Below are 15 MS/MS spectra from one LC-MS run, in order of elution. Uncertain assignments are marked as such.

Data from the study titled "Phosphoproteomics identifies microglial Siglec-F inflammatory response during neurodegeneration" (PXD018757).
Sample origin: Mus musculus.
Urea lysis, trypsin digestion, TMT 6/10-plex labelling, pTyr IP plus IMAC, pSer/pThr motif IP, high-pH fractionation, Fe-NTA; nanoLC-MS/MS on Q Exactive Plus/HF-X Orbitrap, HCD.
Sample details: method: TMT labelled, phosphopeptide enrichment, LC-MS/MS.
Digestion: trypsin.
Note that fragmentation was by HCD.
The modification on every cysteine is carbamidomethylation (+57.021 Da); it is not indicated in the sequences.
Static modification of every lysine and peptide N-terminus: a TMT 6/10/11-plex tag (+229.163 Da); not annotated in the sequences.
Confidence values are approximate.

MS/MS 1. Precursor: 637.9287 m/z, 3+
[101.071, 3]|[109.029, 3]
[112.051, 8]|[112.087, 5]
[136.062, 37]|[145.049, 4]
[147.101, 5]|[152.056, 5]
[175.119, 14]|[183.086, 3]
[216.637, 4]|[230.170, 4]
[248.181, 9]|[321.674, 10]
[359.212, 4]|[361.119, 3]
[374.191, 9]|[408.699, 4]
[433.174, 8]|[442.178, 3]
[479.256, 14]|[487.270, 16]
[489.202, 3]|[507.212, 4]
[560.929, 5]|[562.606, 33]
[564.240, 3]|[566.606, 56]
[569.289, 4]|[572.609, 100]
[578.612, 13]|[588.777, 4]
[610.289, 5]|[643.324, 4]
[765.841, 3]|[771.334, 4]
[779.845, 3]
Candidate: EQS(+79.97)SQES(+79.97)GEETRR - 45% / EQSS(+79.97)QES(+79.97)GEETRR - 40%
Positional isomers that this scan does not fully resolve.
Annotation for the first candidate:
101.071 imm(Q)
112.087 imm(R-NH3)
175.119 y1
216.637 y3²⁺
230.170 intact tag
359.212 b1
374.191 y6²⁺
408.699 y7-H3PO4²⁺
487.270 b2
643.324 b4-H3PO4

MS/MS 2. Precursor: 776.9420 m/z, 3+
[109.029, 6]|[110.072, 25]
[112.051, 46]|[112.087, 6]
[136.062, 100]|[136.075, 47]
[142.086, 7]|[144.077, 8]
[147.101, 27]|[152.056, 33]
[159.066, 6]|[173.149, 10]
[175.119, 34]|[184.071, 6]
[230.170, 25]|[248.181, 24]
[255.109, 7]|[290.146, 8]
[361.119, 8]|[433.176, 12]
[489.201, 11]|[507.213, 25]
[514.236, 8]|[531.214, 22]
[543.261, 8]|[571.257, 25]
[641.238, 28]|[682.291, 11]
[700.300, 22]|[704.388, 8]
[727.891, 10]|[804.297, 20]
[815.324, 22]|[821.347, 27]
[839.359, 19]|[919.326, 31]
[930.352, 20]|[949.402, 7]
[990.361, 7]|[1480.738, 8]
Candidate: S(+79.97)EDYDAGGS(+79.97)QDDEGSHDR - 99%
Monoisotopic mass: 2327.8056 Da
Bond coverage: 11 of 17
Annotation:
110.072 imm(H)
112.087 imm(R-NH3)
136.075 imm(Y)
175.119 y1
230.170 intact tag
290.146 y2
514.236 y4
543.261 b3-H3PO4
571.257 y5
641.238 b3
682.291 y6-H2O
700.300 y6
804.297 b4
815.324 y7
821.347 b5-H3PO4
919.326 b5
930.352 y8
949.402 b7-H3PO4
990.361 b6

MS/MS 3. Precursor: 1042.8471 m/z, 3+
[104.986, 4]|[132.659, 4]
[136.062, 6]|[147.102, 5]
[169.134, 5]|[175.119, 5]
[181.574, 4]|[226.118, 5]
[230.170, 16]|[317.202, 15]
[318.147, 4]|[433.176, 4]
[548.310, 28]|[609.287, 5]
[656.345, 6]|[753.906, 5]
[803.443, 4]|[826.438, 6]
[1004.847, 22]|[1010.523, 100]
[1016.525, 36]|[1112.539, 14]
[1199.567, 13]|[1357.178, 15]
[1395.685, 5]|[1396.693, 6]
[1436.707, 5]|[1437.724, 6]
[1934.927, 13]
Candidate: SPSQQRLS(+79.97)PQGQQPVSPQSGSPQQQR - 75% / SPS(+79.97)QQRLSPQGQQPVSPQSGSPQQQR - 10%
Positional isomers that this scan does not fully resolve.
Annotation for the first candidate:
175.119 y1
230.170 intact tag
317.202 b1
548.310 b8-H3PO4²⁺
656.345 y5
1112.539 y10
1199.567 y11
1395.685 y13
1396.693 y13 13C

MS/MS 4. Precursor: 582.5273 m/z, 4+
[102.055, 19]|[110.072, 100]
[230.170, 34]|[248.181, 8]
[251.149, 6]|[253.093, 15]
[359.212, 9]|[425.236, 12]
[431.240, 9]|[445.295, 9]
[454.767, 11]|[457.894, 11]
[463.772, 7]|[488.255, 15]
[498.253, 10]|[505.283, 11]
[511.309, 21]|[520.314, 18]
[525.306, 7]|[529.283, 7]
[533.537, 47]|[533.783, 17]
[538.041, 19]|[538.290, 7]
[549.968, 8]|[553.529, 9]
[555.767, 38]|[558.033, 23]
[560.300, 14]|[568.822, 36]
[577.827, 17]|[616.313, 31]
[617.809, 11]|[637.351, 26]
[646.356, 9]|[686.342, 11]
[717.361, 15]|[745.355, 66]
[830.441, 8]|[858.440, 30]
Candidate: EEQELHDIHS(+79.97)TRS(+79.97)K - 55% / EEQELHDIHST(+79.97)RS(+79.97)K - 25% / EEQELHDIHS(+79.97)T(+79.97)RSK - 20%
Positional isomers that this scan does not fully resolve.
Annotation for the first candidate:
102.055 imm(E)
110.072 imm(H)
230.170 intact tag
251.149 LH internal
253.093 HD internal
359.212 b1
445.295 y2-H3PO4
488.255 b2
498.253 b6²⁺
555.767 b7²⁺
558.033 p-H3PO4⁴⁺
560.300 y7-H3PO4²⁺
616.313 b3
617.809 y8-H3PO4²⁺
686.342 y9-H3PO4²⁺
717.361 a4
745.355 b4
830.441 a5
858.440 b5

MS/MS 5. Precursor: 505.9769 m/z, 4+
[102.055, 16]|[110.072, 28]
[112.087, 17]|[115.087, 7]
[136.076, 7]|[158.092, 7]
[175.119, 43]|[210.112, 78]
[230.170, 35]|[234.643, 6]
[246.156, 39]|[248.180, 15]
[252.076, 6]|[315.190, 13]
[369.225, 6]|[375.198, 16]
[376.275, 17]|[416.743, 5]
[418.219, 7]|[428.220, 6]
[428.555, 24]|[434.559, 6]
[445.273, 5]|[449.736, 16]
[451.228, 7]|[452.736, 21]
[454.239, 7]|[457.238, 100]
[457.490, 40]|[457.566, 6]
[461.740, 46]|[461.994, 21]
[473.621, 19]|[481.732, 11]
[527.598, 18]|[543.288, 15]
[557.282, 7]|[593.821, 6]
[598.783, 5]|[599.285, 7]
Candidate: GWRPSS(+79.97)REDS(+79.97)VEAR - 45% / GWRPS(+79.97)SREDS(+79.97)VEAR - 40%
Positional isomers that this scan does not fully resolve.
Annotation for the first candidate:
102.055 imm(E)
112.087 imm(R-NH3)
158.092 y1-NH3
175.119 y1
230.170 intact tag
246.156 y2
315.190 b3²⁺
375.198 y3
445.273 a2
457.238 y4-NH3
481.732 b6-H2O²⁺
543.288 y5-H3PO4

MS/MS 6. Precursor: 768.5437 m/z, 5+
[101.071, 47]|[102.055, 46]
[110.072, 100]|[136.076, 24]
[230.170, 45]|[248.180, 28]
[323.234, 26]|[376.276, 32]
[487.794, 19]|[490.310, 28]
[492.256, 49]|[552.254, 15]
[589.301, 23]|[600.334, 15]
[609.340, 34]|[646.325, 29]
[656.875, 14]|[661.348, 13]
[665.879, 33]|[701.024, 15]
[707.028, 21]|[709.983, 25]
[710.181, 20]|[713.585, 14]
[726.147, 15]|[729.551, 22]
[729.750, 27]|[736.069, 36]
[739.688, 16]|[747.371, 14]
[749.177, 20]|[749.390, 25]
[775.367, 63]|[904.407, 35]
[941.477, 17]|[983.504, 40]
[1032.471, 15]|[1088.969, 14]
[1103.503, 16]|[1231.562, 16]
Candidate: ETEGEEQAQYMHVGS(+79.97)CQHLS(+79.97)SSAEELRK - 30% / ETEGEEQAQYMHVGS(+79.97)CQHLSSS(+79.97)AEELRK - 20% / ETEGEEQAQYMHVGS(+79.97)CQHLSS(+79.97)SAEELRK - 20% / ETEGEEQAQY(+79.97)MHVGSCQHLS(+79.97)SSAEELRK - 5%
Positional isomers that this scan does not fully resolve.
Annotation for the first candidate:
101.071 imm(Q)
102.055 imm(E)
110.072 imm(H)
136.076 imm(Y)
230.170 intact tag
323.234 y3²⁺
376.276 y1
487.794 y6²⁺
589.301 b3
609.340 y9-H3PO4²⁺
646.325 b4
665.879 y10-H3PO4²⁺
747.371 a5
775.367 b5
904.407 b6
1032.471 b7
1103.503 b8
1231.562 b9

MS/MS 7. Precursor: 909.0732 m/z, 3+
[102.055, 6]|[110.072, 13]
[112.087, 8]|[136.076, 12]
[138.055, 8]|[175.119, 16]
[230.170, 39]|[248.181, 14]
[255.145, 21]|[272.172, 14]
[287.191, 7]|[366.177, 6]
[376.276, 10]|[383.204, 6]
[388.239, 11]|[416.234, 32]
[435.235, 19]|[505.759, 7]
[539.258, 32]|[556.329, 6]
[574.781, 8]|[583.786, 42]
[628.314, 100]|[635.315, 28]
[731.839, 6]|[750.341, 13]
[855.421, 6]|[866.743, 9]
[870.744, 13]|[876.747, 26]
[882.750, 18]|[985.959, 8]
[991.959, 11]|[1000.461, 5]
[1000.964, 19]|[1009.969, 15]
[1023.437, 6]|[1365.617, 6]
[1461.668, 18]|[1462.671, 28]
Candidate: GEPDPERSS(+79.97)PPMLSADDAEYPR - 90% / GEPDPERS(+79.97)SPPMLSADDAEYPR - 5%
Positional isomers that this scan does not fully resolve.
Monoisotopic mass: 2724.1941 Da
Bond coverage: 11 of 21
Annotation for the first candidate:
102.055 imm(E)
112.087 imm(R-NH3)
136.076 imm(Y)
175.119 y1
230.170 intact tag
255.145 y2-NH3
272.172 y2
287.191 b1
383.204 PER internal
388.239 a2
416.234 b2
435.235 y3
505.759 b7²⁺
583.786 b9-H3PO4²⁺
628.314 b4
635.315 y5
750.341 y6
1000.461 y18-H3PO4²⁺
1023.437 y9
1461.668 y13
1462.671 y13 13C

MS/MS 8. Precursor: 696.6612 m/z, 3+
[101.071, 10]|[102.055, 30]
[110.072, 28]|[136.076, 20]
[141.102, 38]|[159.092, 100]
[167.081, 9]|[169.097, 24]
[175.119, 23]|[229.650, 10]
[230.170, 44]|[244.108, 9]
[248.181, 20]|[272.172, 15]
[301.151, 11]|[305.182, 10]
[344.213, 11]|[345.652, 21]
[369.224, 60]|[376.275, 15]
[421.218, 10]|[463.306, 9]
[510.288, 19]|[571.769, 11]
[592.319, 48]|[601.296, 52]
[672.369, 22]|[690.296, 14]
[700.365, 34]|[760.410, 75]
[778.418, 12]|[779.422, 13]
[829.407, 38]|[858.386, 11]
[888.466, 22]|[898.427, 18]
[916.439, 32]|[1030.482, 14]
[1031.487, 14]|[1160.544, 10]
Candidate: GGPCVESWGAPAPGS(+79.97)PPR - 99%
Monoisotopic mass: 2086.9499 Da
Bond coverage: 10 of 17
Annotation:
102.055 imm(E)
141.102 AP-CO internal
159.092 imm(W)
169.097 AP internal
175.119 y1
230.170 intact tag
244.108 WG internal
272.172 y2
344.213 b2
345.652 y6²⁺
369.224 y3
592.319 y6-H3PO4
601.296 b4
672.369 a5
690.296 y6
700.365 b5
760.410 y8-H3PO4
829.407 b6
858.386 y8
888.466 y10-H3PO4
898.427 b7-H2O
916.439 b7

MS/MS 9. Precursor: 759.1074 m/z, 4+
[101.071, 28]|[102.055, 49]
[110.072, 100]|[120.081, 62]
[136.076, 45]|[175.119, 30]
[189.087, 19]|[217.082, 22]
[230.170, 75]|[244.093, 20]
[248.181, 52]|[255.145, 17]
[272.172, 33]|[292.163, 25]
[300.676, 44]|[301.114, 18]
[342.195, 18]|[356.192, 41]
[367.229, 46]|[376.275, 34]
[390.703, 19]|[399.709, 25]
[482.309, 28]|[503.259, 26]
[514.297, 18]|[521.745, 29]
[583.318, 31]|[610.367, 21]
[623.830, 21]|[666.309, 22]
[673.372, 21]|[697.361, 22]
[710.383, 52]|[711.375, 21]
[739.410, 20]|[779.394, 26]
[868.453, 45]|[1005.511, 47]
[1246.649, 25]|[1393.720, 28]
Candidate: HFS(+79.97)QSEDTGNEVFGALHEEQPLPR - 98%
Monoisotopic mass: 3032.3868 Da
Bond coverage: 11 of 23
Annotation:
101.071 imm(Q)
102.055 imm(E)
110.072 imm(H)
120.081 imm(F)
175.119 y1
189.087 SE-CO internal
217.082 SE internal
230.170 intact tag
244.093 NE internal
255.145 y2-NH3
272.172 y2
292.163 b3-H3PO4²⁺
301.114 GNE internal
356.192 b4-H3PO4²⁺
367.229 b1
399.709 b5-H3PO4²⁺
482.309 y4
503.259 y8²⁺
514.297 b2
521.745 b7-H3PO4²⁺
583.318 b3-H3PO4
610.367 y5
623.830 y11²⁺
697.361 y12²⁺
711.375 b4-H3PO4
739.410 y6
868.453 y7
1005.511 y8
1246.649 y11
1393.720 y12

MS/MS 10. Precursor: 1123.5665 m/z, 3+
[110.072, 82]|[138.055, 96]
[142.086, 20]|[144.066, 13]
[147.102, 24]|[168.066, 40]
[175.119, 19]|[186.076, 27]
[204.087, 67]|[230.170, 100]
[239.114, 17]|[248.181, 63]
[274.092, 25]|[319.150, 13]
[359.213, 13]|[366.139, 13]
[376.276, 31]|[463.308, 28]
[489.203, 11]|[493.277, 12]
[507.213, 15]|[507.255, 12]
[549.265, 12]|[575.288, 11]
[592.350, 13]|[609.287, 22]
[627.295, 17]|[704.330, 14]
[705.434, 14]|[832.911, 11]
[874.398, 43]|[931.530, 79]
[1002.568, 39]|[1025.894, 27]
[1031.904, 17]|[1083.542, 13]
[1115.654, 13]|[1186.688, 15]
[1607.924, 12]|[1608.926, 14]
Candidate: SEEETS(+79.97)PLVTHQNPAGPVAIAPELESK - 65% / SEEET(+79.97)SPLVTHQNPAGPVAIAPELESK - 25%
Positional isomers that this scan does not fully resolve.
Annotation for the first candidate:
110.072 imm(H)
230.170 intact tag
376.276 y1
463.308 y2
493.277 y7-NH3²⁺
575.288 b3
592.350 y3
704.330 b4
705.434 y4
874.398 b6-H3PO4
931.530 y6
1002.568 y7
1115.654 y8
1186.688 y9
1607.924 y14
1608.926 y14 13C

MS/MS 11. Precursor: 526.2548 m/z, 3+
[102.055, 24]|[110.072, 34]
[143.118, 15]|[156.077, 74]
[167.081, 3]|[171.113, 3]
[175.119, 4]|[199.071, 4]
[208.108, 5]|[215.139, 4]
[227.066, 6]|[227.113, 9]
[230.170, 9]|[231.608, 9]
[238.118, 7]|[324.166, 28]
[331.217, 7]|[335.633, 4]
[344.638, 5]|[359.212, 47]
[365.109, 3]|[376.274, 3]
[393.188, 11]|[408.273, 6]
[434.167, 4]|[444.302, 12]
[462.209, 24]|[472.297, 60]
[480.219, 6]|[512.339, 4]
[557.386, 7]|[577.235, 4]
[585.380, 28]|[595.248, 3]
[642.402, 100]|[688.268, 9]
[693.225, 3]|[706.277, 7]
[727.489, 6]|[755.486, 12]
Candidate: ELLGLEDSS(+79.97)PAH - 90% / ELLGLEDS(+79.97)SPAH - 10%
Positional isomers that this scan does not fully resolve.
Monoisotopic mass: 1575.7385 Da
Bond coverage: 9 of 11
Annotation for the first candidate:
102.055 imm(E)
110.072 imm(H)
143.118 LG-CO internal
156.077 y1
171.113 LG internal
227.113 y2
230.170 intact tag
324.166 y3
331.217 a1
359.212 b1
393.188 y4-H3PO4
444.302 a2
472.297 b2
480.219 y5-H3PO4
557.386 a3
585.380 b3
595.248 y6-H3PO4
642.402 b4
693.225 y6
727.489 a5
755.486 b5

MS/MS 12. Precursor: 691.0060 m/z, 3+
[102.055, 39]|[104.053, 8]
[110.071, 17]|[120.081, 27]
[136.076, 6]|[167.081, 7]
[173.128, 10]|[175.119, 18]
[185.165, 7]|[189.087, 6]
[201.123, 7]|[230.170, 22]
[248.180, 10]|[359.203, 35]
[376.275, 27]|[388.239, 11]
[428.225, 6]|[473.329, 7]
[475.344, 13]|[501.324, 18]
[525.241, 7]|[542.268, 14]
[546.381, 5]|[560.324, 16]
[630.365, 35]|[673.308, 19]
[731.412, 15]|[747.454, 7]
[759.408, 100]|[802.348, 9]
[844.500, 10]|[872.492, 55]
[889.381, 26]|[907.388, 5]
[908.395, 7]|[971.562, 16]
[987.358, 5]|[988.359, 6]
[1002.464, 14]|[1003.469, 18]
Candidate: TGLEELVLSEMNS(+79.97)PSR - 98%
Monoisotopic mass: 2069.9907 Da
Bond coverage: 9 of 15
Annotation:
102.055 imm(E)
104.053 imm(M)
173.128 LS-CO internal
175.119 y1
201.123 LS internal
230.170 intact tag
359.203 y3
388.239 b2
428.225 y4-H3PO4
473.329 a3
501.324 b3
542.268 y5-H3PO4
630.365 b4
673.308 y6-H3PO4
731.412 a5
759.408 b5
802.348 y7-H3PO4
844.500 a6
872.492 b6
889.381 y8-H3PO4
971.562 b7
987.358 y8
988.359 y8 13C
1002.464 y9-H3PO4

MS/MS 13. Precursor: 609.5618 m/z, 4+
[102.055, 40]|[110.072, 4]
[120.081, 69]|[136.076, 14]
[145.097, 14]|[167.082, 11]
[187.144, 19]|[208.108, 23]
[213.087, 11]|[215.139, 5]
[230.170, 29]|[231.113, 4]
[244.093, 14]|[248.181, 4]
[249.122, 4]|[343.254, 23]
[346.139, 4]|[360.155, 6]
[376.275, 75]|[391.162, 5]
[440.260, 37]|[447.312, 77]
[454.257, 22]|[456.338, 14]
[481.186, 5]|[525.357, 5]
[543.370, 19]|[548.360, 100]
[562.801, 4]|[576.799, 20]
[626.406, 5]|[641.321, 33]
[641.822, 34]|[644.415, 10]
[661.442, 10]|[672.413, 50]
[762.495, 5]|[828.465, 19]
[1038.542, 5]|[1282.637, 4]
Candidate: LISESS(+79.97)PMNEFETLTAK - 80% / LISES(+79.97)SPMNEFETLTAK - 20%
Positional isomers that this scan does not fully resolve.
Annotation for the first candidate:
102.055 imm(E)
120.081 imm(F)
187.144 TL-CO internal
215.139 TL internal
230.170 intact tag
244.093 NE internal
343.254 b1
376.275 y1
391.162 NEF internal
447.312 y2
456.338 b2
525.357 b3-H2O
543.370 b3
548.360 y3
644.415 y4-NH3
661.442 y4
672.413 b4
762.495 y5
828.465 b6-H3PO4

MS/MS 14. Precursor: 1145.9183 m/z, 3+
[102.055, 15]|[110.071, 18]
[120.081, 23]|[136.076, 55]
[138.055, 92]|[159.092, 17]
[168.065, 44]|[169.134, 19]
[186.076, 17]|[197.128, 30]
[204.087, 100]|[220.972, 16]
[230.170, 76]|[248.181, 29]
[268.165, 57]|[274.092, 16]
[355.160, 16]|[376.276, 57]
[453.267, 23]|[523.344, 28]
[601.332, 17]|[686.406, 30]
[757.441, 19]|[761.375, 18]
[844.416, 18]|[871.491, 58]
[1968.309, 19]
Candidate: GPS(+79.97)PLTMGAQDTLPVAAAFTETVNAYFK - 90%
Monoisotopic mass: 3434.7239 Da
Bond coverage: 6 of 27
Annotation:
102.055 imm(E)
120.081 imm(F)
136.076 imm(Y)
230.170 intact tag
268.165 PVA internal
376.276 y1
453.267 b3-H3PO4
523.344 y2
686.406 y3
757.441 y4
761.375 b5
844.416 b6-H2O
871.491 y5

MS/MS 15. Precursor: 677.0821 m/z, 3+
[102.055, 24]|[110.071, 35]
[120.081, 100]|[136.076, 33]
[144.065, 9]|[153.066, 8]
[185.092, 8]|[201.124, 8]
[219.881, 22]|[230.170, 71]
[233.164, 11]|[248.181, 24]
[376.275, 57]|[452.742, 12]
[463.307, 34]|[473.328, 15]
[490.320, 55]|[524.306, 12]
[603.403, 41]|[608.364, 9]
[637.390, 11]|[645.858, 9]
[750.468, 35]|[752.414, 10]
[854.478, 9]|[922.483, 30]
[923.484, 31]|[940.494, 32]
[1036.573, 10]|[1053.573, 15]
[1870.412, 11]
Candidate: FFIDTSIILFLNK - 99%
Monoisotopic mass: 2028.2065 Da
Bond coverage: 9 of 12
Annotation:
120.081 imm(F)
201.124 SI internal
230.170 intact tag
376.275 y1
490.320 y2
524.306 b2
603.403 y3
637.390 b3
750.468 y4
752.414 b4
922.483 b6-H2O
923.484 b6-H2O 13C
940.494 b6
1053.573 b7